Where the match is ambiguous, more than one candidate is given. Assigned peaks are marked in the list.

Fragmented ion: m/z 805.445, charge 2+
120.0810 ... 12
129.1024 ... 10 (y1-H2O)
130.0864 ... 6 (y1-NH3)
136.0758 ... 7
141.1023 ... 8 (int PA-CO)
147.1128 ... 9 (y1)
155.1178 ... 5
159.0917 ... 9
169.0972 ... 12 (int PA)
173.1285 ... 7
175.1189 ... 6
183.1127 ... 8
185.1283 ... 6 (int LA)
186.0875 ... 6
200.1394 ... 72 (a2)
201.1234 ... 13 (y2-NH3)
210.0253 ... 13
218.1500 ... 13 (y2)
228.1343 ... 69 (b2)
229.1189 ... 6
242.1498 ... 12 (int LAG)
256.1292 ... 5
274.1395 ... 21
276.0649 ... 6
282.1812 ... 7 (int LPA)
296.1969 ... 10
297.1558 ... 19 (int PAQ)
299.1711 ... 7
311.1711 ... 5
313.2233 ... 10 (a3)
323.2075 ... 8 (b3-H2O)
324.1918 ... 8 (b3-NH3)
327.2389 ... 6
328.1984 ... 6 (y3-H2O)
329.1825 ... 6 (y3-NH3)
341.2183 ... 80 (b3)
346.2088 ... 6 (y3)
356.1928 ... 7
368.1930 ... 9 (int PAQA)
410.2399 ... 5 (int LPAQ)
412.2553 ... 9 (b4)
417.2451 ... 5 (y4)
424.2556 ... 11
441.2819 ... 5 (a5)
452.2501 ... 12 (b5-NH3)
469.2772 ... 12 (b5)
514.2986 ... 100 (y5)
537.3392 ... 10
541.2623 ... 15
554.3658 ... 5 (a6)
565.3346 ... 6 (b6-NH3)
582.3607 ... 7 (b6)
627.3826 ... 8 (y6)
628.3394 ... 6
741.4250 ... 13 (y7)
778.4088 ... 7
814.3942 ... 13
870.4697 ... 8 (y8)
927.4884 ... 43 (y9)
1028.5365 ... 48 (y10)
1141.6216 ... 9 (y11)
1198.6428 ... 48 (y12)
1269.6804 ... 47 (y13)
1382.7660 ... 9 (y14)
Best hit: NLLAGLTGENLPAQAK
Probability correct: 90%
Runners-up: none found
PTMs: none
Formula: C70H120N20O23
Monoisotopic mass: 1608.8835 Da
Share of listed intensity explained: 79%
Organism: Porites lobata
Precursor neutral mass: 1608.875 Da
Stretches of unproven order: N1-L2

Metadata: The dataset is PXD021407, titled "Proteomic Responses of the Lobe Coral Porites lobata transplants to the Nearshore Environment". Organism of origin: Porites lobata. Experimental condition: material: coral fragment; extract: host S9 post-mitochondrial protein fraction, tryptic digest. Protease for the digest: trypsin. Instrument: Q Exactive, HCD.